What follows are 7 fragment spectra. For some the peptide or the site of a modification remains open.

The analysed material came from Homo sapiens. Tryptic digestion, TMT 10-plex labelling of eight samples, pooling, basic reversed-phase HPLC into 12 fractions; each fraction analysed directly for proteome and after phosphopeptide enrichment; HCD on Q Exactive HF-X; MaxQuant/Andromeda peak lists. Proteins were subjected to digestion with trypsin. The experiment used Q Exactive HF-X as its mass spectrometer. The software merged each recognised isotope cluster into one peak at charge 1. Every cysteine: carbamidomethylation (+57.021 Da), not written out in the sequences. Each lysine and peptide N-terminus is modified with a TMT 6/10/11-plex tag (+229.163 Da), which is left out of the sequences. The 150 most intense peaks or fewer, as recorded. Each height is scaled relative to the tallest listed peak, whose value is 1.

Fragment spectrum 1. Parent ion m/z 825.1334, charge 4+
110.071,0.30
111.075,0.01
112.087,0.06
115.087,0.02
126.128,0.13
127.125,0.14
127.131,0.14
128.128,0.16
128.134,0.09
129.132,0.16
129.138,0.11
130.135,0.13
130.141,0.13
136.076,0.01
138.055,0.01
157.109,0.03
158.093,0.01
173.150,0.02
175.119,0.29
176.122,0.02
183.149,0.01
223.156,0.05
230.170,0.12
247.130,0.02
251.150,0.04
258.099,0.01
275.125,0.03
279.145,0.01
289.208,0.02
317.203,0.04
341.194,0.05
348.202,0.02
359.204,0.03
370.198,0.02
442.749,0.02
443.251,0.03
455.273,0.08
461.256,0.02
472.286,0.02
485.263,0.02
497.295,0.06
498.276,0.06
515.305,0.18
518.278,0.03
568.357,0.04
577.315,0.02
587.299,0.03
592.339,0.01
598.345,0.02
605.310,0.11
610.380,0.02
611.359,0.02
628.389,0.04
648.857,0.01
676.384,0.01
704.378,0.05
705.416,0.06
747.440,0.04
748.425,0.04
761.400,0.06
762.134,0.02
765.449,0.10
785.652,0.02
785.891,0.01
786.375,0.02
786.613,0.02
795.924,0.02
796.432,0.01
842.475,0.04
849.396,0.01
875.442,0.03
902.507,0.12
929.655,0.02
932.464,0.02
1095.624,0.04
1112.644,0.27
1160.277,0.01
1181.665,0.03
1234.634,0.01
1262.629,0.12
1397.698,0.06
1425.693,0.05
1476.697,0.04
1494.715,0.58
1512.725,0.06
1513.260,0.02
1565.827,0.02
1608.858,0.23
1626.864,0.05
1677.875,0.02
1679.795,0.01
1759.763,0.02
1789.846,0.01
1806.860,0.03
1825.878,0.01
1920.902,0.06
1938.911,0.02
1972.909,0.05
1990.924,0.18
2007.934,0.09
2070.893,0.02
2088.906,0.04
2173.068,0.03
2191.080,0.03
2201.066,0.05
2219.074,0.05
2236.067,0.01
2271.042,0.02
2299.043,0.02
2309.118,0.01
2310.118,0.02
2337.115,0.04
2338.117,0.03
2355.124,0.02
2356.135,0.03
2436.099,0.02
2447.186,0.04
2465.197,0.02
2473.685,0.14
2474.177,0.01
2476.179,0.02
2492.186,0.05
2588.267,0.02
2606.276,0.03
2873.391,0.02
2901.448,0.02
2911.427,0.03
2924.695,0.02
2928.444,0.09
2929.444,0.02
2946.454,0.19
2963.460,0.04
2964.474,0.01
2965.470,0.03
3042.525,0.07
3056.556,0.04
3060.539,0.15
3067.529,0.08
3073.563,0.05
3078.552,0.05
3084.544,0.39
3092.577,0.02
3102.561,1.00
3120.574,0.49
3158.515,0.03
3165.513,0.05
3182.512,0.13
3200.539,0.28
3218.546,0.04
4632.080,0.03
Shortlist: {"SGSGSVGNGSSRYSPS[Phospho]QNS[Phospho]PIHHIPSRR": 0.70, "SGSGSVGNGSSRYS[Phospho]PSQNS[Phospho]PIHHIPSRR": 0.25}
Localization is not certain.
Fragment ions (first sequence):
110.07  Imm-H
111.08  Imm-H isotope
112.09  Imm-R-NH3
126.13  tag reporter
127.13  tag reporter
127.13  tag reporter
128.13  tag reporter
128.13  tag reporter
129.13  tag reporter
129.14  tag reporter
130.14  tag reporter
130.14  tag reporter
136.08  Imm-Y
157.11  y1-H2O
158.09  y1-NH3
175.12  y1
176.12  y1 isotope
230.17  cleaved tag
289.21  a1
317.20  b1
341.19  PSR internal
348.20  PIH internal
442.75  y7-H2O++
461.26  b3
485.26  PIHH internal
497.30  y4-H2O
498.28  y4-NH3
515.31  y4
518.28  b4
577.32  a5
587.30  b5-H2O
598.35  PIHHI internal
605.31  b5
610.38  y5-H2O
611.36  y5-NH3
628.39  y5
676.38  a6
704.38  b6
747.44  y6-H2O
748.43  y6-NH3
761.40  b7
765.45  y6
875.44  b8
902.51  y7
932.46  b9
1095.62  y9-NH3
1112.64  y9
1181.67  y10-H3PO4
1234.63  a12
1262.63  b12
1397.70  a13
1425.69  b13
1494.72  b14-H2O
1512.73  b14
1759.76  b16-NH3
1806.86  b17-H3PO4
1920.90  b18-H3PO4

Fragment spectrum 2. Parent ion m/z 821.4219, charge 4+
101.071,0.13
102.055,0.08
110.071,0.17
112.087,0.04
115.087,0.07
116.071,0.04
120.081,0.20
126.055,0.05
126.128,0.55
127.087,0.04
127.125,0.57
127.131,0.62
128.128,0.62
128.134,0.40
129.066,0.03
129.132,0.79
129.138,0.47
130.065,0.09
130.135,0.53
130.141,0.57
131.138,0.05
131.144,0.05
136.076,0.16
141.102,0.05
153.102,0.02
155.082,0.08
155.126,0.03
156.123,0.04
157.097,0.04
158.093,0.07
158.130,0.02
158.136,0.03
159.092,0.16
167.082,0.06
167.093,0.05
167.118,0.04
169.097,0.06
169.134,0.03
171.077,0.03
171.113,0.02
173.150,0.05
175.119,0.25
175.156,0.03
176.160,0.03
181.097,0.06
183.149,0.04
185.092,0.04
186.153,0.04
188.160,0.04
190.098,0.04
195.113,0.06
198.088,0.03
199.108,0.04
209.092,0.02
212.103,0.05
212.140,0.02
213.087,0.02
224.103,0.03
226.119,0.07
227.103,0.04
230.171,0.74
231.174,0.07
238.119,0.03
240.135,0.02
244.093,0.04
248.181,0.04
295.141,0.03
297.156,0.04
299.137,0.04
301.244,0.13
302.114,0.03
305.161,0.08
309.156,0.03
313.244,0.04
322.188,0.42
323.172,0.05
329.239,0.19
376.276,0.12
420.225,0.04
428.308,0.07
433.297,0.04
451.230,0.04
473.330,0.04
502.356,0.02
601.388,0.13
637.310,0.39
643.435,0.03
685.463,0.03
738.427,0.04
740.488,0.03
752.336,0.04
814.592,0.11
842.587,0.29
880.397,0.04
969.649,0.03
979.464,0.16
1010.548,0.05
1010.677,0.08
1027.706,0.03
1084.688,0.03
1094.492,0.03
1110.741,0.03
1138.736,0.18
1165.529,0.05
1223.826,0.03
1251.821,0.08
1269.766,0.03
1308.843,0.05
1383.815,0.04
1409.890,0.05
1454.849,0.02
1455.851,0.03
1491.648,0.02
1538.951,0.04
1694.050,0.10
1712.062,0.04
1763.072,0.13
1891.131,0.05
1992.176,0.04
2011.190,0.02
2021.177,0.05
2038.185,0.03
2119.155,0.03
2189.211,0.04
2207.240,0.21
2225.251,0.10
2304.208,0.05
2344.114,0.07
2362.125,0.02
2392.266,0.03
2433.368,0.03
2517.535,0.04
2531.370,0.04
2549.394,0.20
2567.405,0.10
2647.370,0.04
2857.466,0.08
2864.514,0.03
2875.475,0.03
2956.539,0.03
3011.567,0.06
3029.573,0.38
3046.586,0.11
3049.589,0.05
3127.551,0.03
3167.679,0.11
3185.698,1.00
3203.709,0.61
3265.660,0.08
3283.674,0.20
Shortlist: {"VVGKPAQLGTQRS[Phospho]QEADVQDWEFR": 0.98}
Fragment ions:
101.07  Imm-Q
102.06  Imm-E
112.09  Imm-R-NH3
120.08  Imm-F
126.13  tag reporter
127.13  tag reporter
127.13  tag reporter
128.13  tag reporter
128.13  tag reporter
129.13  tag reporter
129.14  tag reporter
130.14  tag reporter
130.14  tag reporter
131.14  tag reporter
131.14  tag reporter
158.09  y1-NH3
159.09  Imm-W
175.12  y1
226.12  y3++
230.17  cleaved tag
231.17  cleaved tag isotope
297.16  PAQ internal
301.24  a1
305.16  y2-NH3
322.19  y2
329.24  b1
428.31  b2
451.23  y3
637.31  y4
752.34  y5
814.59  a4
842.59  b4
880.40  y6
979.46  y7
1010.68  b6
1094.49  y8
1110.74  a7
1138.74  b7
1165.53  y9
1223.83  a8
1251.82  b8
1308.84  b9
1409.89  b10
1491.65  y12-H3PO4
1694.05  b12
1763.07  b13-H3PO4
1891.13  b14-H3PO4
2304.21  b17
2433.37  b19-H3PO4

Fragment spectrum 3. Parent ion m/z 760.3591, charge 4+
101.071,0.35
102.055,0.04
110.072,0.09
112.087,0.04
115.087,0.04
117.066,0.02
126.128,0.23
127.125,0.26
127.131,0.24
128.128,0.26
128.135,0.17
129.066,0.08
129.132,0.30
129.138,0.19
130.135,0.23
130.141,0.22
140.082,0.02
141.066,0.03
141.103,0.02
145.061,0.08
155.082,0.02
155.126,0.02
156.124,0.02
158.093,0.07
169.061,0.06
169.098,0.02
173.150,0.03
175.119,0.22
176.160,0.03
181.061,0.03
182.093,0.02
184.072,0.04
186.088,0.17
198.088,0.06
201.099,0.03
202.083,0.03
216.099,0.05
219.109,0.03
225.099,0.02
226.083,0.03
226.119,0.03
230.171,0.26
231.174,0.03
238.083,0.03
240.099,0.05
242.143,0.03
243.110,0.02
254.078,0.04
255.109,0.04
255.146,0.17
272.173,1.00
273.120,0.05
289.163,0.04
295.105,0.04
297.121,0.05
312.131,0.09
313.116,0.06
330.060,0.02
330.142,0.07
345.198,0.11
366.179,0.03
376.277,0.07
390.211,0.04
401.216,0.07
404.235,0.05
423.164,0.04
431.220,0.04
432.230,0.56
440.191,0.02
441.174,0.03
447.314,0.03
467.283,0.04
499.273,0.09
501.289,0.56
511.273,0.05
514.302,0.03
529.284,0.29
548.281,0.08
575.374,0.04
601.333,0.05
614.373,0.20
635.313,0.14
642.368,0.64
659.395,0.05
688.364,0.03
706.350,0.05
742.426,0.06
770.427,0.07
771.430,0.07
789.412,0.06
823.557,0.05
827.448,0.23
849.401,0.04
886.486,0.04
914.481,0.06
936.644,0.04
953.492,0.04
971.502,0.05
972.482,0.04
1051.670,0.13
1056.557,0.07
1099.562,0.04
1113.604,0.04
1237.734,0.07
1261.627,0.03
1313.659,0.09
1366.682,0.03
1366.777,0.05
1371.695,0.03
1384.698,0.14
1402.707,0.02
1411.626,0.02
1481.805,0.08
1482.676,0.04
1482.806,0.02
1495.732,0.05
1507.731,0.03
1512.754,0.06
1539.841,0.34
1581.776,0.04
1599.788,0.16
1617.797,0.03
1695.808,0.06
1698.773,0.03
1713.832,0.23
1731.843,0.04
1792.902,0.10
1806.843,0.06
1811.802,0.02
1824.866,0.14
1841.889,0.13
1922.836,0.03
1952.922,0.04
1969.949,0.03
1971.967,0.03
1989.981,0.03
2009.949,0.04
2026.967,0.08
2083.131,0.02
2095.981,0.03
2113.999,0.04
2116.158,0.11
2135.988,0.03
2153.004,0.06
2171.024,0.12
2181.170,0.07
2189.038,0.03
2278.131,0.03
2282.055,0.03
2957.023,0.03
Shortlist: {"DSPLQGSGQQNSQAGQRNS[Phospho]TSSIEPR": 0.90}
Fragment ions:
101.07  Imm-Q
102.06  Imm-E
112.09  Imm-R-NH3
117.07  GS-CO internal
126.13  tag reporter
127.13  tag reporter
127.13  tag reporter
128.13  tag reporter
128.14  tag reporter
129.07  AG internal
129.13  tag reporter
129.14  tag reporter
130.14  tag reporter
130.14  tag reporter
145.06  GS internal
158.09  y1-NH3
175.12  y1
184.07  NS-H2O internal
186.09  QG internal
198.09  SQ-H2O internal
202.08  NS internal
216.10  SQ internal
230.17  cleaved tag
231.17  cleaved tag isotope
243.11  QN internal
255.11  QGS-H2O internal
255.15  y2-NH3
272.17  y2
273.12  QGS internal
312.13  QNS-H2O internal
330.14  QNS internal
345.20  b1
401.22  y3
404.24  a2
432.23  b2
501.29  a3
511.27  b3-H2O
514.30  y4
529.28  b3
601.33  y5
614.37  a4
642.37  b4
688.36  y6
770.43  b5
789.41  y7
827.45  b6
886.49  a7
914.48  b7
953.49  b8-H2O
971.50  b8
972.48  y9-H3PO4
1099.56  b9
1313.66  y12-H3PO4
1384.70  y13-H3PO4
1411.63  y12
1482.68  y13
1512.75  y14-H3PO4
1599.79  y15-H3PO4
1713.83  y16-H3PO4
1811.80  y16
1841.89  y17-H3PO4
1922.84  y17-NH3
1969.95  y18-H3PO4
2026.97  y19-H3PO4
2114.00  y20-H3PO4
2171.02  y21-H3PO4

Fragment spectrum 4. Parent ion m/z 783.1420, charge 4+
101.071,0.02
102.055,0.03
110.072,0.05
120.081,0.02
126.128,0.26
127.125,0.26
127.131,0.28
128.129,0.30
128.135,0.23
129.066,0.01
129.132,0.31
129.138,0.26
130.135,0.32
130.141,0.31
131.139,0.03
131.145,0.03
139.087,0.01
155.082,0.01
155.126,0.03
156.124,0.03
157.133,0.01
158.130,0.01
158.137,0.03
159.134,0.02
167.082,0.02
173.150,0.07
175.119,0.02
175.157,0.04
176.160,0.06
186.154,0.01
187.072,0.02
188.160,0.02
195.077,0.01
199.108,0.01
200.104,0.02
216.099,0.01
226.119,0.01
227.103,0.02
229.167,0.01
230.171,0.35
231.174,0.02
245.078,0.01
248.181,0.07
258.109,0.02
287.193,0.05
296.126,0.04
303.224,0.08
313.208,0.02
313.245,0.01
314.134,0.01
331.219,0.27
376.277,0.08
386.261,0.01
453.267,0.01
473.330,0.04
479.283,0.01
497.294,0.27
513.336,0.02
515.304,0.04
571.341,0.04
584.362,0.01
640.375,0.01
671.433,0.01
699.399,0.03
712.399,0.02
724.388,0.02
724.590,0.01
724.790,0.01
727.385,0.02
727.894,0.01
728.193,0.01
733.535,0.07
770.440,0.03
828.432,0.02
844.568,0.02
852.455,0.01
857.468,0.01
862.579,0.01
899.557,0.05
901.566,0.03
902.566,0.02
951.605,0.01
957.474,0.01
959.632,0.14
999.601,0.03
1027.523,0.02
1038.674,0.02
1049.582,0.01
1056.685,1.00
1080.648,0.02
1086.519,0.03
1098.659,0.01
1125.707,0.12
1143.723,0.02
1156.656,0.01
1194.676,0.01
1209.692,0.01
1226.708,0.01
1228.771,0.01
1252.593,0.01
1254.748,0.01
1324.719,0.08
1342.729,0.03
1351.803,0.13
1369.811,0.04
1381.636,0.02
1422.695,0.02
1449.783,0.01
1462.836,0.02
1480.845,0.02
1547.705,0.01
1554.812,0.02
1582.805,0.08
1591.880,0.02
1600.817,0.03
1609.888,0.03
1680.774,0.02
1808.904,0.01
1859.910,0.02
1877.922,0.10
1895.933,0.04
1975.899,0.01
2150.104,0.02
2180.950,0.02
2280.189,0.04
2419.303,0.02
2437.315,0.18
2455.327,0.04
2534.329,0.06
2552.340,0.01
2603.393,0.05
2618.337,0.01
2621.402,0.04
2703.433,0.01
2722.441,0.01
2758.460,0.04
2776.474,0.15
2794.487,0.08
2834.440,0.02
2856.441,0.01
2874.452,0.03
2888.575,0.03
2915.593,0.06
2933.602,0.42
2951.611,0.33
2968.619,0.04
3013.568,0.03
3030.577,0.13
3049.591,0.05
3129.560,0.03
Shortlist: {"TPS[Phospho]PKEEDEEPES[Phospho]PPEKK": 0.98}
Fragment ions:
102.06  Imm-E
126.13  tag reporter
127.13  tag reporter
127.13  tag reporter
128.13  tag reporter
128.14  tag reporter
129.13  tag reporter
129.14  tag reporter
130.14  tag reporter
130.14  tag reporter
131.14  tag reporter
131.15  tag reporter
199.11  EP-CO internal
227.10  EP internal
230.17  cleaved tag
231.17  cleaved tag isotope
245.08  ED internal
303.22  a1
331.22  b1
376.28  y1
497.29  b3-H3PO4
584.36  PKE internal
727.39  b9-H3PO4++
733.54  y2
828.43  PKEED internal
844.57  y3-H2O
862.58  y3
951.61  b5-H3PO4
957.47  PKEEDE internal
959.63  y4
1038.67  y5-H2O
1049.58  b5
1056.69  y5
1080.65  b6-H3PO4
1125.71  y6-H3PO4
1209.69  b7-H3PO4
1254.75  y7-H3PO4
1324.72  b8-H3PO4
1351.80  y8-H3PO4
1422.70  b8
1449.78  y8
1480.85  y9-H3PO4
1582.81  b10-H3PO4
1609.89  y10-H3PO4
1680.77  b10
1808.90  b12-H3PO4
1975.90  b13-H3PO4
2437.32  y15-H3PO4
3129.56  parent

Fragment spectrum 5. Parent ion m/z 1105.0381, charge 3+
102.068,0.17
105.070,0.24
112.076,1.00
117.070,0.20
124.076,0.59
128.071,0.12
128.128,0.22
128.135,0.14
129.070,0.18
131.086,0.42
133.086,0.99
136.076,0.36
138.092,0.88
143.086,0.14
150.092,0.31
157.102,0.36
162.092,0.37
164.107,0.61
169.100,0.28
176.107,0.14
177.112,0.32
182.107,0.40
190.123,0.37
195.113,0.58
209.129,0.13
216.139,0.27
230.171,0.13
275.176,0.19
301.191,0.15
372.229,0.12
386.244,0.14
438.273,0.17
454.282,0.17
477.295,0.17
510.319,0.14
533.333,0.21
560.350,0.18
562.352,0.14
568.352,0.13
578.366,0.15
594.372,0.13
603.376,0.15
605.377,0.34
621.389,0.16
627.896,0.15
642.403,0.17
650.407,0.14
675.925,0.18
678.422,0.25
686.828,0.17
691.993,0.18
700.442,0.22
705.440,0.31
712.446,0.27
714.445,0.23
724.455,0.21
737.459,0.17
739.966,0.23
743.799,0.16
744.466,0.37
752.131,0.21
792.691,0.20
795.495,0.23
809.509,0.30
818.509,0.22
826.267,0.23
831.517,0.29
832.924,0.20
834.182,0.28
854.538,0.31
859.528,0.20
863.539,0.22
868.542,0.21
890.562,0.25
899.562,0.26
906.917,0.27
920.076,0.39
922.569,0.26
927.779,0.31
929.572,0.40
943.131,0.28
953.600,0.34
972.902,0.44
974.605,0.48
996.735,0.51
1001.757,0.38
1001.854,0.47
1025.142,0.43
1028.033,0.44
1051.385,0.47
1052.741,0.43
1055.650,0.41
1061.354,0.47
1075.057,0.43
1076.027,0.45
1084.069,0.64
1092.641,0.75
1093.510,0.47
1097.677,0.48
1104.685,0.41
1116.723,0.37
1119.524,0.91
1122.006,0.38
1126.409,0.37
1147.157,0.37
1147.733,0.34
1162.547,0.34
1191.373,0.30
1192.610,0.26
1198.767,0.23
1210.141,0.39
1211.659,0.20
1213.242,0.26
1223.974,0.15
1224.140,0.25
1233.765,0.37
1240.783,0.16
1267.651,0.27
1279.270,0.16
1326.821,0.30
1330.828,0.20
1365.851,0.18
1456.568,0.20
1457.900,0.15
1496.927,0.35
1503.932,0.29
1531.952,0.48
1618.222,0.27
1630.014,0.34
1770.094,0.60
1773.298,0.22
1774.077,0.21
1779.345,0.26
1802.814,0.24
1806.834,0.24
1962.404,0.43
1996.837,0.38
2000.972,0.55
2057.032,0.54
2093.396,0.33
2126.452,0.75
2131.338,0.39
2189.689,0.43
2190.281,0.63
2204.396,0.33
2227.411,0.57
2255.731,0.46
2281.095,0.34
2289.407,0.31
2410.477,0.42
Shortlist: {"ELTPFLLKSKILSPNGGKPK": 0.60}
Fragment ions:
128.13  tag reporter
128.14  tag reporter
230.17  cleaved tag
454.28  b2-H2O
578.37  y7++
678.42  y9++
744.47  b9++
1233.77  b17-NH3++

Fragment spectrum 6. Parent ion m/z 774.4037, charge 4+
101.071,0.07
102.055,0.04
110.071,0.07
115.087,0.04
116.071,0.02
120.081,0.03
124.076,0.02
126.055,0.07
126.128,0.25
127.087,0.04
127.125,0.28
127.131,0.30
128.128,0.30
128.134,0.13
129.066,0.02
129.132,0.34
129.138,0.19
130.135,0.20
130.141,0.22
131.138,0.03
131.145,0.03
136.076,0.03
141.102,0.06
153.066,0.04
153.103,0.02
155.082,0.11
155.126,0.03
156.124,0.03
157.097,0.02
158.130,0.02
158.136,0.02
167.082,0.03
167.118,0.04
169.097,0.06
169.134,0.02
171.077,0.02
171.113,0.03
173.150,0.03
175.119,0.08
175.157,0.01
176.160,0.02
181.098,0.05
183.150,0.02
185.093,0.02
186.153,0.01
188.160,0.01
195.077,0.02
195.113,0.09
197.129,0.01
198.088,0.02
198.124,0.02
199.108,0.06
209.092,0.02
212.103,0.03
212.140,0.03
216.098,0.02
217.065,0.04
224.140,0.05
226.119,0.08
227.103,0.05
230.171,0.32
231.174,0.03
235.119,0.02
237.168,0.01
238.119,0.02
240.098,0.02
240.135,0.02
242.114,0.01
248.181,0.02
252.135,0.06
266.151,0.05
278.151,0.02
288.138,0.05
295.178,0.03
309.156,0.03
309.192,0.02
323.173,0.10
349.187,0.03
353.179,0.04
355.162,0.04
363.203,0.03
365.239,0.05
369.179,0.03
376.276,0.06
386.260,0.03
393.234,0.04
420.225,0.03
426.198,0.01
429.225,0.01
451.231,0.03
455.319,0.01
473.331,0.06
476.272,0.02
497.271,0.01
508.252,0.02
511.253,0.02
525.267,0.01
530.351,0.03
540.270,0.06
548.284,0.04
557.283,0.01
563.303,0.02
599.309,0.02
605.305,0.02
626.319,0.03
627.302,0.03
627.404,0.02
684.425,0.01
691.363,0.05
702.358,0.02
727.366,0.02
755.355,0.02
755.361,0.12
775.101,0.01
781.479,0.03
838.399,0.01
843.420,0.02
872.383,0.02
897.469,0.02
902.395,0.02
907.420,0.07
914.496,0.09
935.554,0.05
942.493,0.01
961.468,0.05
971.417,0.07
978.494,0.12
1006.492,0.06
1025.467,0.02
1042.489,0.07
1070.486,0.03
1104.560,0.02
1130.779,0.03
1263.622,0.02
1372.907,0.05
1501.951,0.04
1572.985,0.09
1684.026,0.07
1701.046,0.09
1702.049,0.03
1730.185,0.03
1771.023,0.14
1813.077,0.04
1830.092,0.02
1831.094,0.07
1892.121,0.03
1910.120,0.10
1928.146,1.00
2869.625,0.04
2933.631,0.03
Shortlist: {"YM[Oxidation]SQM[Oxidation]S[Phospho]VPEQAELEKLKQR": 0.99}
Fragment ions:
101.07  Imm-Q
102.06  Imm-E
126.13  tag reporter
127.13  tag reporter
127.13  tag reporter
128.13  tag reporter
128.13  tag reporter
129.13  tag reporter
129.14  tag reporter
130.14  tag reporter
130.14  tag reporter
131.14  tag reporter
131.15  tag reporter
136.08  Imm-Y
175.12  y1
230.17  cleaved tag
231.17  cleaved tag isotope
365.24  a1
393.23  b1
476.27  b2-CH4SO
540.27  b2
563.30  b3-CH4SO
599.31  a3
627.30  b3
691.36  b4-CH4SO
727.37  a4
755.36  b4
838.40  b5-CH4SO
902.40  b5
971.42  b6-H3PO4
1070.49  b7-H3PO4
1130.78  y5
1372.91  y7
1501.95  y8
1572.99  y9
1684.03  y10-NH3
1701.05  y10
1702.05  y10 isotope
1813.08  y11-NH3
1830.09  y11
1910.12  y12-NH3

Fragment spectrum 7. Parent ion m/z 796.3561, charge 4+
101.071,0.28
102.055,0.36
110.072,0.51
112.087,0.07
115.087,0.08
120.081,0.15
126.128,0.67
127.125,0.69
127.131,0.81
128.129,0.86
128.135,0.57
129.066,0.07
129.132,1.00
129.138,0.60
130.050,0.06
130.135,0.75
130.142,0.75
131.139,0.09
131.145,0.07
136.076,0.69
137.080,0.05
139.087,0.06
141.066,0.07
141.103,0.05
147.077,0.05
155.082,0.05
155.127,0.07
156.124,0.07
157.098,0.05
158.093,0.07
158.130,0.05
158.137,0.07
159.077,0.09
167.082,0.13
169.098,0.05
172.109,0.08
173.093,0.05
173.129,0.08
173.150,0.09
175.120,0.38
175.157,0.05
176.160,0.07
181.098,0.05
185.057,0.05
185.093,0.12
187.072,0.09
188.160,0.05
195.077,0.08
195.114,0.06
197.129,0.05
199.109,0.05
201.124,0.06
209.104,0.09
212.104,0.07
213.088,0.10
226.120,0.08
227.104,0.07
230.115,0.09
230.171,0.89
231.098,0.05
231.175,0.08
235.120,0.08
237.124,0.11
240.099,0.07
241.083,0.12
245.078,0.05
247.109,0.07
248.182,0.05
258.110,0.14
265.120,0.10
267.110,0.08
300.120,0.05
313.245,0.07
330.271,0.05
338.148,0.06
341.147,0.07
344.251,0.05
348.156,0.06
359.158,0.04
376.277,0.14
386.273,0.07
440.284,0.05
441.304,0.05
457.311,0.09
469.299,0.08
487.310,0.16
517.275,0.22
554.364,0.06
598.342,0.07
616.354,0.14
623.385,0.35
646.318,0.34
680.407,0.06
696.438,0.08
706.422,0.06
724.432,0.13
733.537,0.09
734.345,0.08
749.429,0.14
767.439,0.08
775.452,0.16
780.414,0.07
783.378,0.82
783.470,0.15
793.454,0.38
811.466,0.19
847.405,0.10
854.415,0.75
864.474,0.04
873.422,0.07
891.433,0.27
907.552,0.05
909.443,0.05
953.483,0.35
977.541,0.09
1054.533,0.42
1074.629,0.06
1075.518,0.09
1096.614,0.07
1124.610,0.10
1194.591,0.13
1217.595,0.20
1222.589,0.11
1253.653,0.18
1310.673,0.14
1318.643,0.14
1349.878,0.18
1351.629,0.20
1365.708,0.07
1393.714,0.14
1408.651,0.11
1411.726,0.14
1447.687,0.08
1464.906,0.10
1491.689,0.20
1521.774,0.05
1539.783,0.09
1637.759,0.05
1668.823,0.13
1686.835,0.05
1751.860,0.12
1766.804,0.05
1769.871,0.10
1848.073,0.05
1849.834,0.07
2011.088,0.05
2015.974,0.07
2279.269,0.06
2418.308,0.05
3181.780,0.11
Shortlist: {"RAPSTS[Phospho]PS[Phospho]FEGTQETYTVAHEENVR": 0.40, "RAPS[Phospho]TSPS[Phospho]FEGTQETYTVAHEENVR": 0.30, "RAPS[Phospho]TS[Phospho]PSFEGTQETYTVAHEENVR": 0.15, "RAPST[Phospho]SPS[Phospho]FEGTQETYTVAHEENVR": 0.05}
Localization is not certain.
Fragment ions (first sequence):
101.07  Imm-Q
102.06  Imm-E
110.07  Imm-H
112.09  Imm-R-NH3
120.08  Imm-F
126.13  tag reporter
127.13  tag reporter
127.13  tag reporter
128.13  tag reporter
128.14  tag reporter
129.13  tag reporter
129.14  tag reporter
130.14  tag reporter
130.14  tag reporter
131.14  tag reporter
131.15  tag reporter
136.08  Imm-Y
137.08  Imm-Y isotope
141.07  GT-H2O internal
141.10  AP-CO internal
157.10  PS-CO internal
158.09  y1-NH3
159.08  GT internal
167.08  PS-H2O internal
169.10  AP internal
173.13  TV-CO internal
175.12  y1
185.09  PS internal
187.07  EG internal
201.12  TV internal
209.10  AH internal
212.10  TQ-H2O internal
213.09  ET-H2O internal
230.12  TQ internal
230.17  cleaved tag
231.10  ET internal
231.18  cleaved tag isotope
237.12  TY-CO internal
240.10  QE-H2O internal
247.11  TY-H2O internal
258.11  QE internal
265.12  TY internal
267.11  HE internal
338.15  AHE internal
341.15  TQE-H2O internal
359.16  TQE internal
386.27  b1
440.28  b2-NH3
457.31  b2
517.28  y4
554.36  b3
623.39  b4-H2O
646.32  y5
724.43  b5-H2O
783.38  y6
811.47  b6-H3PO4
854.42  y7
891.43  b6-H2O
909.44  b6
953.48  y8
1054.53  y9
1075.52  b8-H3PO4
1217.60  y10
1222.59  b9-H3PO4
1318.64  y11
1351.63  b10-H3PO4
1408.65  b11-H3PO4
1447.69  y12
1637.76  b13-H3PO4
1766.80  b14-H3PO4